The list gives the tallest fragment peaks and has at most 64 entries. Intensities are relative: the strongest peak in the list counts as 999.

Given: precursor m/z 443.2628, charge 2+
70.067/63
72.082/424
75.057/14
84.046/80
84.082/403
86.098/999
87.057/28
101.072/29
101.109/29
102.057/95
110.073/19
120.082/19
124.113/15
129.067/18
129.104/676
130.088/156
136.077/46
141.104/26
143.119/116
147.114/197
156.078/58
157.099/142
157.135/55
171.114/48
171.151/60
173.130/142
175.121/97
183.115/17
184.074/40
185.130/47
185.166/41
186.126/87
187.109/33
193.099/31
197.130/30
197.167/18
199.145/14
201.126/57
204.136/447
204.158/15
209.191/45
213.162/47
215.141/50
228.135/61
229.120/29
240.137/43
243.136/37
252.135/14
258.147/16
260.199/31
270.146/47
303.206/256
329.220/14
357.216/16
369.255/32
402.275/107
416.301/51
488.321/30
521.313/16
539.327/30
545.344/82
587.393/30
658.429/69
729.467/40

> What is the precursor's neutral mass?
Evaluating 2 × (m/z − 1.00728) gives 884.511 Da.

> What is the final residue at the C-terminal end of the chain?
Lysine (K)

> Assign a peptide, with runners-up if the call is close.
[Acetyl]-ANLKGGVGK (0.99)

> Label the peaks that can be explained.
imm. V 72.082 | imm. K-NH3 84.082 | imm. L/I 86.098 | imm. N 87.057 | imm. K 101.109 | y1-H2O 129.104 | y1-NH3 130.088 | y1 147.114 | int(GV) 157.099 | y2-H2O 186.126 | y2-NH3 187.109 | y2 204.136 | int(NL) 228.135 | y3 303.206 | y6 545.344 | y7 658.429

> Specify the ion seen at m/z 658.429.
The peak at m/z 658.429 is the ion y7, which here means the last 7 residues (LKGGVGK), charge 1+.

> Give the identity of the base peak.
Ion imm. L/I is the peak at m/z 86.098: the immonium ion of leucine or isoleucine.

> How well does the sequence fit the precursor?
Since the calculated m/z is 443.2613, the error works out to +3.5 ppm.

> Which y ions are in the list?
y1, y2, y3, y6 and y7.